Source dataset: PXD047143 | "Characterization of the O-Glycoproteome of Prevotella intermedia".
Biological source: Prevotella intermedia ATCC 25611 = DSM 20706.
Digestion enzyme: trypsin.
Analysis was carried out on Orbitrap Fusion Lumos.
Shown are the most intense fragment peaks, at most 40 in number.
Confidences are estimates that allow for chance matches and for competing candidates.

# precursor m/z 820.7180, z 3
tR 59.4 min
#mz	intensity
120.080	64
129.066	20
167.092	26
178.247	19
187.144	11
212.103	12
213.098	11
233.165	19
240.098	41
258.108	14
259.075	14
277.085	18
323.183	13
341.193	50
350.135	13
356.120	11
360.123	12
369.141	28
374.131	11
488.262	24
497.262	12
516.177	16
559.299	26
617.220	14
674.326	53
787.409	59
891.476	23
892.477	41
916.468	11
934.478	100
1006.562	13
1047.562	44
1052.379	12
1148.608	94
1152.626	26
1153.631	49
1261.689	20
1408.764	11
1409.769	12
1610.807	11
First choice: EQEM[Oxidation]TSQSDFITLFIDAFH[Carbamidomethyl]K (0.70); EQEM[Oxidation]TSQSDFITLFIDAFHK[Carbamidomethyl] (0.05); something unlisted (0.25)
Fragment assignments, taking the likeliest candidate: y2 341.193 | y3 488.262 | y4 559.299 | y5 674.326 | y6 787.409 | y7 934.478 | y8 1047.562 | y9 1148.608 | y10 1261.689 | y11 1408.764 | y13 1610.807 | b2 258.108 | b9 1052.379 | y2-H2O 323.183 | y7-H2O 916.468 | b2-H2O 240.098 | b3-H2O 369.141 | b4-H2O 516.177 | b5-H2O 617.220 | internal EM[Oxidation]-H2O 259.075 | internal EM[Oxidation] 277.085 | internal SDF 350.135 | imm. F 120.080 | y11 isotope 1409.769